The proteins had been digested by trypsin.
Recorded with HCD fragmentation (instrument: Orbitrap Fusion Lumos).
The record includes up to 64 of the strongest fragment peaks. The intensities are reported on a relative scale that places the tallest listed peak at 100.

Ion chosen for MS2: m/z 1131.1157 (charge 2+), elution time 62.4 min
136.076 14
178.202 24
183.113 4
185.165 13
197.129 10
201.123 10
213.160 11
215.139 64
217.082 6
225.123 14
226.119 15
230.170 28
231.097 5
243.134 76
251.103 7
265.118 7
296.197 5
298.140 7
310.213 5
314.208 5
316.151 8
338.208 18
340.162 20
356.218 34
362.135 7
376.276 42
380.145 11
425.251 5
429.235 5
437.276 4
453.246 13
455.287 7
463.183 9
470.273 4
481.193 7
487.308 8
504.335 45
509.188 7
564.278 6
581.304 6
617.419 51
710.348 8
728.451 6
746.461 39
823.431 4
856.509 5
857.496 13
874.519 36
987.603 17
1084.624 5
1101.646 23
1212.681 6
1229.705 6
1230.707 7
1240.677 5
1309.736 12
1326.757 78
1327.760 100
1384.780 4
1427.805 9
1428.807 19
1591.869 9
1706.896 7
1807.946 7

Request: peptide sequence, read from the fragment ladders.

Precursor m/z = 1131.1157, charge = 2+, neutral mass = 2260.217 Da.

y ladder from the C-terminus, baseline water + proton = 19.018:
y1 376.276: +357.258 = K(+229.16)
y2 504.335: +128.059 = Q
y3 617.419: +113.084 = L/I
y4 746.461: +129.042 = E
y5 874.519: +128.058 = Q
y6 987.603: +113.084 = L/I
y7 1101.646: +114.043 = N
y8 1229.705: +128.059 = Q
y9 1326.757: +97.052 = P
y10 1427.805: +101.048 = T
The whole peptide (MH+) lies 833.42 above the last y ion, matching unidentified residues

Here is the b series, read from the N-terminus and starting from a proton (1.007):
b2 243.134: +242.127 = a gap, perhaps E + L/I
b3 356.218: +113.084 = L/I
b4 455.287: +99.069 = V

The complement of y 1427.805 lies 379.14 from b 455.287: unidentified residues

So far the sequence reads <242.127>LV<379.14>TPQNLQELQK[+229.1629], with masses in place of the unread parts. I and L are not distinguished.

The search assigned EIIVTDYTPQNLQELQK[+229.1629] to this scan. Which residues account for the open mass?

EI weighs 242.127, for the gap of 242.127.
TDY weighs 379.138, for the gap of 379.14.
The whole peptide comes to 2260.215 Da, against 2260.217 measured.

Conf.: 99%
Fragment assignments: y9 M+1 at 1327.760; y9 at 1326.757; b2 at 243.134; a2 at 215.139; y3 at 617.419; y2 at 504.335; y1 at 376.276; y4 at 746.461; y5 at 874.519; b3 at 356.218; intact tag at 230.170; y7 at 1101.646; int. PQN at 340.162; b3-H2O at 338.208; y6 at 987.603; int. PQ at 226.119; b2-H2O at 225.123; imm. Y at 136.076; int. IV-CO at 185.165; y5-NH3 at 857.496; int. PQNL at 453.246; y9-NH3 at 1309.736; int. TDY at 380.145; int. IV at 213.160; int. VT at 201.123; y10 at 1427.805; y2-NH3 at 487.308; int. PQNLQE at 710.348; int. VTD at 316.151; y8 M+1 at 1230.707; int. VTD-H2O at 298.140; int. TDYT at 481.193; int. TDY-H2O at 362.135; int. YT at 265.118; b4 at 455.287; y8 at 1229.705; y4-H2O at 728.451; y8-NH3 at 1212.681; int. TD at 217.082; int. PQNLQ at 581.304; y7-NH3 at 1084.624; y5-H2O at 856.509; int. IVT at 314.208; int. IVTD at 429.235; int. IVT-H2O at 296.197; b4-H2O at 437.276; int. VT-H2O at 183.113